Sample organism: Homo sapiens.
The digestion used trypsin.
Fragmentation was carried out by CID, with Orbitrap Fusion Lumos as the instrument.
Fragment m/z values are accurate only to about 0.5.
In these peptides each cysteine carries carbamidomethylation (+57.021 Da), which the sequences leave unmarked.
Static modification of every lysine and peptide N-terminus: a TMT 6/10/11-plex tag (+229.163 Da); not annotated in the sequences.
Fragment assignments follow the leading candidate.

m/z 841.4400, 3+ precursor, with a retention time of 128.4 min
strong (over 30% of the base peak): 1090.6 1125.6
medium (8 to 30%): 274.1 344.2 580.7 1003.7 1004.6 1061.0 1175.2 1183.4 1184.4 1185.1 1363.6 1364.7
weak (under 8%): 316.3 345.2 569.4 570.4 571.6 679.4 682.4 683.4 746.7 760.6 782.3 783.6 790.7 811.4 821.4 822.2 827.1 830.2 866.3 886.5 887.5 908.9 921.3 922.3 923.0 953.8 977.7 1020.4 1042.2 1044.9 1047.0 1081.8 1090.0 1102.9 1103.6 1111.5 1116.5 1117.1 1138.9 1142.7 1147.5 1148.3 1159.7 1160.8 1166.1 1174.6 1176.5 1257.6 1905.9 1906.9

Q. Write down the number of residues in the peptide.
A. 19 amino acid residues.

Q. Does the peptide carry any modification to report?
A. Nope.

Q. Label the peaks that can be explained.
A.
ion	m/z
y2 +VR	274.1
y8	1003.7
y9 +R	1159.7
y15^2	921.3
y16^2 +I	977.7
y18^2 +PQ	1090.0
b1 +N	344.2
b3 +PQ	569.4
b4 +I	682.4
b5 +T	783.6
b10	1363.6
b11^2 +R	760.6
b16^2	1061.0
a1	316.3
y9^2 or y14^3	580.7
b3+i	570.4
b4+i	683.4

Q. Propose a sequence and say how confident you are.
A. NPQITCTGFDRPNLYLEVR [confident]

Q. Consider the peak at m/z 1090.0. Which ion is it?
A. The ion y18^2 gives the peak at m/z 1090.0; it corresponds to the last 18 residues (PQITCTGFDRPNLYLEVR), charge 2+.

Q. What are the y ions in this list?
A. y2, y8, y9, y15, y16 and y18.

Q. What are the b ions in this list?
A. b1, b3, b4, b5, b10, b11 and b16.

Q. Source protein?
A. Bifunctional 3'-5' exonuclease/ATP-dependent helicase WRN (WRN, Q14191), residues 722 to 740.